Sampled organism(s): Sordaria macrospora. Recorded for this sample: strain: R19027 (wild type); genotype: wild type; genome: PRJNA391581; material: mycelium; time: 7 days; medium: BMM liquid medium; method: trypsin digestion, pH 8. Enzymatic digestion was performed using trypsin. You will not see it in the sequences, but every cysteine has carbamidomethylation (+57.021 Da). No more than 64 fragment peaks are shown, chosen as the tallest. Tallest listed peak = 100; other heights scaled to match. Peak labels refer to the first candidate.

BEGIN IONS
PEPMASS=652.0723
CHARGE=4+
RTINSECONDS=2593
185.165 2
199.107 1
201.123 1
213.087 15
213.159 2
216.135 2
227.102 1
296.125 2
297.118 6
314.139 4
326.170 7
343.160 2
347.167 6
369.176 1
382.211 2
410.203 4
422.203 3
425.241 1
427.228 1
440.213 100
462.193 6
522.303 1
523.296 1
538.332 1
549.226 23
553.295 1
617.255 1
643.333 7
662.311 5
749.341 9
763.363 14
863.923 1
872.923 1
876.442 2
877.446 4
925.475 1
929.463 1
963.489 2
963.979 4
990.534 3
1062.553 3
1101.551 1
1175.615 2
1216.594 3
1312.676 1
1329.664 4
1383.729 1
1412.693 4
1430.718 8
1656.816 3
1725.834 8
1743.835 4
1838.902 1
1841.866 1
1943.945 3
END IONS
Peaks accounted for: 925.475 (y8), 1175.615 (y10), 1312.676 (y11), 863.923 (y15(2+)), 1841.866 (y16), 440.213 (b7(2+)), 763.363 (b13-H2O(2+)), 201.123 (int. SL)
Proposed peptide: KVMYLEDDDIAHIHEGSLNIHR
How sure: 0.80
Alternative assignments: -